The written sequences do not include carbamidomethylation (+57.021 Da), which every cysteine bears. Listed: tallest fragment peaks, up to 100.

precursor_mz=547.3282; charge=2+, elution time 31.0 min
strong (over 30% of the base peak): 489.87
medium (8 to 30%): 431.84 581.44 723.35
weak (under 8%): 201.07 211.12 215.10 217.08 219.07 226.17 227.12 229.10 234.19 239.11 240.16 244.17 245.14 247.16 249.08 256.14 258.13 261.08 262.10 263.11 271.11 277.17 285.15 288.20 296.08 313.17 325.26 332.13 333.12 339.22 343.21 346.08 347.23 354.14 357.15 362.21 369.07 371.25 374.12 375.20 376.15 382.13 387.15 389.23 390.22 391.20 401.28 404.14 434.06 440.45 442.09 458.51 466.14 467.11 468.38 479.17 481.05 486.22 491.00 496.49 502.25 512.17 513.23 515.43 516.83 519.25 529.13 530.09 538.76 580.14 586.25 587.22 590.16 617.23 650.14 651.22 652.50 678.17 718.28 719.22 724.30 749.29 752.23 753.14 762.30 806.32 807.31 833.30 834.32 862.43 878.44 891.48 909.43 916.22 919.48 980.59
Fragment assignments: y2 +LR (288.20), y4 +PQ (513.23), y6 +PL (723.35), y8++ +VR (489.87), b2 +DV (215.10), b3 +R (371.25), b5 +PL (581.44), b7 +PQ (806.32), b8 +L (919.48), y2-NH3 (271.11), a3 (343.21), y6 iso1 (724.30), b7 iso1 (807.31)
Match: DVRPLPQLR
Estimated probability: 0.99
Formula: C48H84N16O13
Theoretical neutral mass: 1092.6404 Da
Mass error: +1.3 ppm
Intensity explained: 42%
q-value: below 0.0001
Measured neutral mass: 1092.642 Da

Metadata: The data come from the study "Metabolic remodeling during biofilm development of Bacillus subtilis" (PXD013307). The sample was sourced from Bacillus subtilis subsp. subtilis NCIB 3610 = ATCC 6051 = DSM 10. The sample: strain: NCIB 3610; material: pellicle biofilm cells; time: 28 h. Proteins were digested with trypsin. The peptide ions were fragmented by HCD. Low-resolution MS/MS; allow 0.5 m/z on fragment masses.